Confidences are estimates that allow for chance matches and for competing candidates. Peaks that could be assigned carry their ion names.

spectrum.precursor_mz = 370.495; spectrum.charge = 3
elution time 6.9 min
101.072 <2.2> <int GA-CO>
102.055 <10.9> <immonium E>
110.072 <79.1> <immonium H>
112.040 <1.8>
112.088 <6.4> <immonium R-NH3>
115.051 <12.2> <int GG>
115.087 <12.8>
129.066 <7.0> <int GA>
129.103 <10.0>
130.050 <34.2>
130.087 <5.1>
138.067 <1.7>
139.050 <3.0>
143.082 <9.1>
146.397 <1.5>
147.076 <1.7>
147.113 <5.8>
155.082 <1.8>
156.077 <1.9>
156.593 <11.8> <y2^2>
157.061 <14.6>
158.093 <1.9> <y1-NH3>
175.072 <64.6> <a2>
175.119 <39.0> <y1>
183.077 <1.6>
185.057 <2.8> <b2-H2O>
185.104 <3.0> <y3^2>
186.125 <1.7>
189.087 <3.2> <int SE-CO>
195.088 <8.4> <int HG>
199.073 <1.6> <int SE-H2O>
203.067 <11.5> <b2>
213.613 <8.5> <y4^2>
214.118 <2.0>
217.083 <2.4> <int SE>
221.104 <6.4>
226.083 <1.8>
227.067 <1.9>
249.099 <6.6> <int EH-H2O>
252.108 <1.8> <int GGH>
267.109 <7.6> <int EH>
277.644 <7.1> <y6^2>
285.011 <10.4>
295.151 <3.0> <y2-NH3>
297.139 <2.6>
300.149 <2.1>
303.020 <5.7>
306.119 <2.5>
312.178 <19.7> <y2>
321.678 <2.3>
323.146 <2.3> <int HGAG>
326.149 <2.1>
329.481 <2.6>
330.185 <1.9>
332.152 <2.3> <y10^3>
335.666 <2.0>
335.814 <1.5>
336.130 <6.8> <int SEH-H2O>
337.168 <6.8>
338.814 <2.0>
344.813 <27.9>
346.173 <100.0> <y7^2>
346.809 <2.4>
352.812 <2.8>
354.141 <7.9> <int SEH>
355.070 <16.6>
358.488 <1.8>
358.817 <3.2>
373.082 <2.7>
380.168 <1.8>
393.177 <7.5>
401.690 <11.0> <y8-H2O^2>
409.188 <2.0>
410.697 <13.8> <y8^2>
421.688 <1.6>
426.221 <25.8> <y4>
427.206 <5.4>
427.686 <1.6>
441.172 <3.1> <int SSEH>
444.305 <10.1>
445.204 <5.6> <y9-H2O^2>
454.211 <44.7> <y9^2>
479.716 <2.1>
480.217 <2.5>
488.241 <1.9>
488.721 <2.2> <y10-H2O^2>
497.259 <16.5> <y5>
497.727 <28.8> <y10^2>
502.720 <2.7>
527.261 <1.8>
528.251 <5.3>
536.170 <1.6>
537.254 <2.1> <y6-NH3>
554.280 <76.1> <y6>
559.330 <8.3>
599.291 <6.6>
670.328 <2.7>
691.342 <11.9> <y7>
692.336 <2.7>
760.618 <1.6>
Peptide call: DSSEHGAGGHR
Confidence in the match: 0.99
Mods: none | Molecular formula: C42H64N18O18 | Cleavages seen: 10 of 10 | Protein: Segment polarity protein dishevelled homolog DVL-2 (DVL2, O14641) | Protein positions: 168-178 | Observed mass: 1108.463 Da | Order not shown by the fragments: none

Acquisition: The sample is from Homo sapiens. Recorded for this sample: material: cell line; strain: IGROV1. Proteolytic enzyme: trypsin. Fragmentation: HCD.